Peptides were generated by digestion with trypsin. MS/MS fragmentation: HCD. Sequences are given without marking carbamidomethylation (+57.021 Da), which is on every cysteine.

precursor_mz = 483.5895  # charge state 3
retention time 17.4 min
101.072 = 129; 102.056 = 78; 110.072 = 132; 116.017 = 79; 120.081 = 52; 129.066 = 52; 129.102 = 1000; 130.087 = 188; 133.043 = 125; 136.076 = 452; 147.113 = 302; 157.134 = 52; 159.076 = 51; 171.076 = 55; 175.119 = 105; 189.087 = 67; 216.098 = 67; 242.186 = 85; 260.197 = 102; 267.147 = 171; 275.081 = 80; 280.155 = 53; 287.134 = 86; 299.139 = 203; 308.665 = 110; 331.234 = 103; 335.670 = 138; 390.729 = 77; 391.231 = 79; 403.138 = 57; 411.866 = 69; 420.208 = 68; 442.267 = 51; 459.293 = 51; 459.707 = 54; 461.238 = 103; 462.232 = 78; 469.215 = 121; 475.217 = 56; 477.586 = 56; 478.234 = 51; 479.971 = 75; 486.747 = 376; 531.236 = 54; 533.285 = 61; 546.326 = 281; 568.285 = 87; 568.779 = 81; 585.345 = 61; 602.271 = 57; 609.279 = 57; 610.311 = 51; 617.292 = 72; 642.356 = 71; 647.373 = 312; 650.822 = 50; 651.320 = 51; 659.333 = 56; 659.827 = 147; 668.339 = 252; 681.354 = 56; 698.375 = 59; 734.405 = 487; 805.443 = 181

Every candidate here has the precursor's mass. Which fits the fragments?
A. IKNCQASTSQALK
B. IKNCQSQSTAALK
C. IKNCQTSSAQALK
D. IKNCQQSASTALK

A, sequence IKNCQASTSQALK. Totals of matched b and y ions: 10 for A, 6 for B, 7 for C and 6 for D.

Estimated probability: 99%
Identified fragments:
147.113: y1
260.197: y2
331.234: y3
459.293: y4
546.326: y5
647.373: y6
734.405: y7
805.443: y8
668.339: y12++
242.186: b2
129.102: y1-H2O
130.087: y1-NH3
442.267: y4-NH3
659.333: y12-H2O++
659.827: y12-NH3++
477.586: precursor-H2O+++
287.134: int(QAS)
403.138: int(NCQ)
531.236: int(KNCQ)
101.072: immonium Q
133.043: immonium C(cam)